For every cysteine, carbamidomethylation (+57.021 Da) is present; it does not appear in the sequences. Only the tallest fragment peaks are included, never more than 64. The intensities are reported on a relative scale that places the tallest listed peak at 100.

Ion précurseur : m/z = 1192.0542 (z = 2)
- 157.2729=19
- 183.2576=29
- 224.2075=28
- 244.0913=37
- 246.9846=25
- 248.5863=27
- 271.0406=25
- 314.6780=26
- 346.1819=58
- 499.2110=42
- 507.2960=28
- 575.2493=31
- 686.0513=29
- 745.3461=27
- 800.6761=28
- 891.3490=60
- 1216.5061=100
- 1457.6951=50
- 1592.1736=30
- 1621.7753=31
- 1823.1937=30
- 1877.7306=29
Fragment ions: y3 = 346.1819, y5 = 575.2493, y8 = 891.3490, y11 = 1216.5061, y13 = 1457.6951, b2 = 244.0913, b5-H2O = 499.2110, b7-H2O = 745.3461
Match: DQSSVVFYIKPIDNSDNDGNR
Confidence in the match: very likely, 90%
Mods: none | Chemical formula: C101H155N29O38 | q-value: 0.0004 | Neutral mass: 2382.094 Da | Order not shown by the fragments: D1-Q2, S3-Y8, I9-K10, P11-D13, N14-D16, N17-D18, G19-R21

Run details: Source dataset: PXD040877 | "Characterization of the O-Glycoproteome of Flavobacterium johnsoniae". The material is from Flavobacterium johnsoniae UW101. Proteins were digested with trypsin. Instrument: Orbitrap Fusion Lumos.